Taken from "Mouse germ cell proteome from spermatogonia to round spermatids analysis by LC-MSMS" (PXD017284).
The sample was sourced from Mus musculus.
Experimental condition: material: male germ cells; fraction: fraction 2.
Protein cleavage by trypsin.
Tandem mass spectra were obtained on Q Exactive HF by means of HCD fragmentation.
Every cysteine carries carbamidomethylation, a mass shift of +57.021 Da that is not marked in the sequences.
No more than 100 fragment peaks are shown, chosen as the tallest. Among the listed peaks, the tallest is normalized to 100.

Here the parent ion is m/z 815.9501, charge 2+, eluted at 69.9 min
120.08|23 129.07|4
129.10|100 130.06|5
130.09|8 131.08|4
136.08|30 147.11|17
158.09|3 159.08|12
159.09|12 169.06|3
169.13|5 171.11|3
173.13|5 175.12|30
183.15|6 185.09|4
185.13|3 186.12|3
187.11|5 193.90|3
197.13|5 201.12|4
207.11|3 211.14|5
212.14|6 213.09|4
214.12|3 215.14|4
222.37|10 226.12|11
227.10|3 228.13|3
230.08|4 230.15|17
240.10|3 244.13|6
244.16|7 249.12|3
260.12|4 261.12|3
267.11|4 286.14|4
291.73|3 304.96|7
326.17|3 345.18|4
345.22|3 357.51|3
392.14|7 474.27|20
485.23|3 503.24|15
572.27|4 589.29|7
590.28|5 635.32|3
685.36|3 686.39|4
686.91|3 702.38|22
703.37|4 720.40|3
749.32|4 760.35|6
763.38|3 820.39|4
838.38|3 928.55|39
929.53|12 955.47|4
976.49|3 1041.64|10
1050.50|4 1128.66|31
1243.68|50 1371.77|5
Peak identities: y1 +R = 175.12 | y3 +LG = 345.22 | y4 +E = 474.27 | y5 +D = 589.29 | y6 +I = 702.38 | y8 +II = 928.55 | y9 +L = 1041.64 | y10 +S = 1128.66 | y11 +D = 1243.68 | y12 +K = 1371.77 | y12 2+ = 686.39 | b2 +SA = 159.08 | b3 +T = 260.12 | b5 +KD = 503.24 | b6 +S = 590.28 | b7 +L = 703.37 | b9 +II = 929.53 | y1-NH3 = 158.09 | b5-H2O = 485.23 | b6-H2O = 572.27 | b7-H2O = 685.36 | b12-NH3 2+ = 635.32 | a2 = 131.08 | int(LG) = 171.11 | int(SL-CO) = 173.13 | int(SL) = 201.12 | int(TK-H2O) = 212.14 | int(TK) = 230.15 | int(KD) = 244.13 | int(TKD) = 345.18
Proposed sequence: SATKDSLIIIDELGR [high, 99%]
PTMs: none; Calculated mass: 1629.8938 Da; Precursor mass error: -5.0 ppm; Matched intensity: 48%; Bonds covered: 11 of 14; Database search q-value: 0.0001; Residues whose order the peaks leave open: S1-A2, L13-G14